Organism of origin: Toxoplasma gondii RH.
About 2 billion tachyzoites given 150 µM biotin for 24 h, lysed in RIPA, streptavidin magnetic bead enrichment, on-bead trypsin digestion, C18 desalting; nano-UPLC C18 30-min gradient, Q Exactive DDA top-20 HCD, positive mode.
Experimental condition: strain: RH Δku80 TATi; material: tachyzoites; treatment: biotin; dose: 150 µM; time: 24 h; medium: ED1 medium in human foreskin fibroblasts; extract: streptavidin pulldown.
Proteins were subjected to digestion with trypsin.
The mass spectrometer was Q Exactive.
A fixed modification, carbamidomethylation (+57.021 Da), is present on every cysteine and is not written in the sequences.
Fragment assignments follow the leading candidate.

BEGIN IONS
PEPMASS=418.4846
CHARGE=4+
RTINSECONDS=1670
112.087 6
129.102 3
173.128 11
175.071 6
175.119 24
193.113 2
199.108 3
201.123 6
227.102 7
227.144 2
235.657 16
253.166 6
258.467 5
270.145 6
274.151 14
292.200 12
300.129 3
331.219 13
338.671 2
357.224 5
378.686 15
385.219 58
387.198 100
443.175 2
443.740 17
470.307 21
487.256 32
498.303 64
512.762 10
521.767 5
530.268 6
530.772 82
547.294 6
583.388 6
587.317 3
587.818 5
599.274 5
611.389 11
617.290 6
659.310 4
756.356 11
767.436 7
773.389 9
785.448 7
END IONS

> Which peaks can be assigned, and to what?
175.12 y1 +R; 331.22 y2 +R; 547.29 y4 +SE; 274.15 y4(2+); 338.67 y5(2+) +E; 773.39 y6 +P; 387.20 y6(2+); 258.47 y6(3+); 443.74 y7(2+) +L; 487.26 y8(2+) +S; 530.77 y9(2+) +S; 587.32 y10(2+) +L; 385.22 b3 +IRD; 193.11 b3(2+); 498.30 b4 +I; 611.39 b5 +L; 785.45 b7 +SS; 530.27 y4-NH3; 659.31 y5-NH3; 756.36 y6-NH3; 378.69 y6-NH3(2+); 521.77 y9-H2O(2+); 253.17 b2-NH3; 767.44 b7-H2O; 357.22 a3; 470.31 a4; 583.39 a5; 173.13 int(LS-CO); 175.07 int(SS); 199.11 int(PE-CO); 201.12 int(LS); 227.10 int(PE); 443.18 int(PESE); 599.27 int(PESER); 112.09 imm R-NH3

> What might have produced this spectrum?
IRDILSSLPESERR (prob. 99%)

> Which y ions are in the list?
y1, y2, y4, y5, y6, y7, y8, y9 and y10.

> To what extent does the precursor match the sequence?
Calc. m/z 418.4851, error -1.1 ppm.

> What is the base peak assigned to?
m/z 387.198 is y6(2+): the last 6 residues (PESERR), charge 2+.